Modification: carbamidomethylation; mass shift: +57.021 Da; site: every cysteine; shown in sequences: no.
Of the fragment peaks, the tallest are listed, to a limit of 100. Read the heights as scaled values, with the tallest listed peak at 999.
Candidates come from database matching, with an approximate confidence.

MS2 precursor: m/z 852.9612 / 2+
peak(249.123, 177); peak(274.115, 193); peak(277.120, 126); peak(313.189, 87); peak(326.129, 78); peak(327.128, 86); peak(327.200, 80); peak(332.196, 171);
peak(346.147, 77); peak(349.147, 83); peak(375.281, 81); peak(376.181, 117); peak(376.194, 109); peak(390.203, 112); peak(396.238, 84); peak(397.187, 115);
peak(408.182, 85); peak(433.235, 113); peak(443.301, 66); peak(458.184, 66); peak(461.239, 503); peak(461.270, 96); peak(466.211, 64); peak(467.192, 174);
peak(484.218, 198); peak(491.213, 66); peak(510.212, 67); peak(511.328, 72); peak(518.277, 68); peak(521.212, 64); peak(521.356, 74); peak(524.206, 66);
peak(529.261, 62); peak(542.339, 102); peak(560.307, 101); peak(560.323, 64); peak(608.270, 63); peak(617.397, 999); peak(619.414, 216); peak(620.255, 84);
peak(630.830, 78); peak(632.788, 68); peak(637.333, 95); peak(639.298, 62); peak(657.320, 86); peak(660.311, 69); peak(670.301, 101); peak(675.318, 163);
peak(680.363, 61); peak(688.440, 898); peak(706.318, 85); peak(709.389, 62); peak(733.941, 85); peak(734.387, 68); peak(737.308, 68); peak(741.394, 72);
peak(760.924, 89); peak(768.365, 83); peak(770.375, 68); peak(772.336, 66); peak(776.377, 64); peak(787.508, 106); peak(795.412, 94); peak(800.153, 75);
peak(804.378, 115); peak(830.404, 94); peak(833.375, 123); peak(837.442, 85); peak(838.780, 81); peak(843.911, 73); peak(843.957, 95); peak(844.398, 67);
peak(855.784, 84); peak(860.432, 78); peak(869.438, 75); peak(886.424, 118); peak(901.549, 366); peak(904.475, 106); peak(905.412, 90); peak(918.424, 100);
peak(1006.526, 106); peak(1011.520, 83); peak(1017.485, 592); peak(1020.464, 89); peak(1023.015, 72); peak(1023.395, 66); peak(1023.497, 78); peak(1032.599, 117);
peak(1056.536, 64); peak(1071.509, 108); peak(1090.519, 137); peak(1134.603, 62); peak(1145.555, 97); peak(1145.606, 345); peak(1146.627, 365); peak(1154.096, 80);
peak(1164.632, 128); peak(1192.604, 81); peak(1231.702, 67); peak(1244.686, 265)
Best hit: AIFEVDENVAPFILK
Confidence in the match: 99%
Modifications: none | Neutral mass: 1703.908 Da
Peak identities: 332.196 -> b3, 390.203 -> int. IFE, 458.184 -> int. VDEN, 461.239 -> b4, 491.213 -> int. FEVD, 560.307 -> b5, 617.397 -> y5, 657.320 -> b6-H2O, 688.440 -> y6, 776.377 -> a7, 787.508 -> y7, 804.378 -> b7, 843.957 -> parent-H2O 2+, 901.549 -> y8, 918.424 -> b8, 1017.485 -> b9, 1071.509 -> b10-NH3, 1145.606 -> y10, 1244.686 -> y11

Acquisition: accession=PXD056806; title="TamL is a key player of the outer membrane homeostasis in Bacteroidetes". Taxon: Flavobacterium johnsoniae. Experimental condition: medium: CYE medium. Protease used: trypsin. Instrument used: timsTOF Pro.